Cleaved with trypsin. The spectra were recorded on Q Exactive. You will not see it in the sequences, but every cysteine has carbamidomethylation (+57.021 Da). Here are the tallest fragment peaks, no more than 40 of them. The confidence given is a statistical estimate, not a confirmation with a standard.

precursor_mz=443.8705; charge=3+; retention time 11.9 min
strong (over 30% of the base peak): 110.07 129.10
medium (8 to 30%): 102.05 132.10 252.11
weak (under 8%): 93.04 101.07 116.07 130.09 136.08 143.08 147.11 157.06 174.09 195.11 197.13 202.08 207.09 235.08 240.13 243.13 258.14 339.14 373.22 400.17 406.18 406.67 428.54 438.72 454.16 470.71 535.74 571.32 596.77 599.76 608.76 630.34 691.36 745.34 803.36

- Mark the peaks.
  - 132.10: y1+
- 438.72: y7++
- 596.77: y10++
- 252.11: b2+
- 339.14: b3+
- 454.16: b4+
- 406.67: b7++
- 470.71: b8++
- 599.76: b10++
- 243.13: y2-H2O+
- 235.08: b2-NH3+
- 174.09: int. NS-CO
- 202.08: int. NS
- 240.13: int. KE-H2O
- 258.14: int. KE
- 102.05: E immonium
- 110.07: H immonium

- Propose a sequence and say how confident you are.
  HNSDSDRKEEL
Probability: 0.99

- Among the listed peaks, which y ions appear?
  y1, y7 and y10.

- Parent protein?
  TXNDC5 (MEDL_68026, A0A8S3VG93), residues 426 to 436; the same sequence is also encoded elsewhere (other genes: 1).

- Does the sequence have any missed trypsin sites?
  Uncut after R7 and K8; total 2.